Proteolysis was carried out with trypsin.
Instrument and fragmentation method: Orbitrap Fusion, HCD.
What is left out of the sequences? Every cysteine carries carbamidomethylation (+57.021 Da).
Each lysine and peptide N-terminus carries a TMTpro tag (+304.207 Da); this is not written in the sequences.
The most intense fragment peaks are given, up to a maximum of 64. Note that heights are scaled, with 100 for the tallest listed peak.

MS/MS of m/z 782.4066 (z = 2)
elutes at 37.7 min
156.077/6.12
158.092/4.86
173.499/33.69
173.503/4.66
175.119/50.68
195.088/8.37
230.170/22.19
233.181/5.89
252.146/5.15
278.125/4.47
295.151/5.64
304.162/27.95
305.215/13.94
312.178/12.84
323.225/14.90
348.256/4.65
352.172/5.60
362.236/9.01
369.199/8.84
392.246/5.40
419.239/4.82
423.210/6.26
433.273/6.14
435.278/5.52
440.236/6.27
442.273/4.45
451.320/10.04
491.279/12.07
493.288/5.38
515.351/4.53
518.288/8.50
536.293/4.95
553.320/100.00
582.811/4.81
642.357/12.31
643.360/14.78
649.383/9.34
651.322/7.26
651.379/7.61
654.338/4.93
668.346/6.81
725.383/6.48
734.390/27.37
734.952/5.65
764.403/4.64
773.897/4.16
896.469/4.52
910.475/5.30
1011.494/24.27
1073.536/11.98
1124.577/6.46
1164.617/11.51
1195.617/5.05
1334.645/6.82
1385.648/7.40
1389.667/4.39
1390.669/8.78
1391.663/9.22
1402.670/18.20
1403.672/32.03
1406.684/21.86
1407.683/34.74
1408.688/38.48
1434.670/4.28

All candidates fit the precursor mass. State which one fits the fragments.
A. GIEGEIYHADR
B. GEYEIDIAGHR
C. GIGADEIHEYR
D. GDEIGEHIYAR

Answer: B
Totals of matched b and y ions: 2 for A, 15 for B, 2 for C and 3 for D.

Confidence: secure, 99%
Interpreted peaks: y1-NH3 158.092; y1 175.119; y2-NH3 295.151; whole tag 305.215; y2 312.178; y3-NH3 352.172; b1 362.236; y3 369.199; y4-NH3 423.210; y4 440.236; b2 491.279; y5-NH3 536.293; y5 553.320; y6-NH3 651.322; b3 654.338; y6 668.346; y7-NH3 764.403; prec-NH3++ 773.897; b5 896.469; y8 910.475; b6 1011.494; y9 1073.536; b7 1124.577; b8 1195.617